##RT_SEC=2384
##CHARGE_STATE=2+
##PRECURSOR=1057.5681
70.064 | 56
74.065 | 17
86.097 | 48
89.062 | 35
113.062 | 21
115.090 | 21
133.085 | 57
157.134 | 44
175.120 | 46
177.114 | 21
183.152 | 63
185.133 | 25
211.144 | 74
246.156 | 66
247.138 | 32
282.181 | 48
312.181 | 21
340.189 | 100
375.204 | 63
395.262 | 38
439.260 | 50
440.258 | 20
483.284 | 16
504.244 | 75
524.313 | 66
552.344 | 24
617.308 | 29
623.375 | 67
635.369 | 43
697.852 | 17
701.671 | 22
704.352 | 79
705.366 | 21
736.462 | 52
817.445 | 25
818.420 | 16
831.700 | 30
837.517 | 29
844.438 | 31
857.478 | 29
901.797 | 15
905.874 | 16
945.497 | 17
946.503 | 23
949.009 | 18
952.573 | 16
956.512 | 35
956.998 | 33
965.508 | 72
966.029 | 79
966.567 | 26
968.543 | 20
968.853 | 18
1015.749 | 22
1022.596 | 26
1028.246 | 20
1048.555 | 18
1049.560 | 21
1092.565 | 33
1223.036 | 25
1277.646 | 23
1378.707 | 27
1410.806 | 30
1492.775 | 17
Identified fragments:
immonium P	70.064
immonium L/I	86.097
a2	157.134
y1	175.120
internal LP	211.144
y2	246.156
b3	282.181
internal PLE	340.189
y3	375.204
b4	395.262
y4	504.244
b5	524.313
internal PLEVL	552.344
b6	623.375
y6	704.352
b7	736.462
y7	817.445
b8	837.517
y8	945.497
y17-18^2+	956.512
y17-17^2+	956.998
y17^2+	965.508
b10	1022.596
precursor-18^2+	1048.555
y9	1092.565
y11	1277.646
y12	1378.707
b13	1410.806
First choice: ALPLEVLTNAFQISLEEAR
Posterior probability: 99%
PTMs: none; Calculated mass: 2113.1419 Da; Precursor mass error: -9.6 ppm; Explained intensity: 57%; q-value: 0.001; Protein's organism: Brassica oleracea; Neutral mass: 2113.122 Da; Residues the ladder does not order: A1-L2, N9-A10, S14-L15

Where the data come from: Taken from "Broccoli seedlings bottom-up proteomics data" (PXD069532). The sample derives from Brassica oleracea var. italica. Recorded for this sample: material: seedlings. The digestion used trypsin. The instrument in this experiment was 6550 iFunnel Q-TOF LC/MS; ions were fragmented by HCD.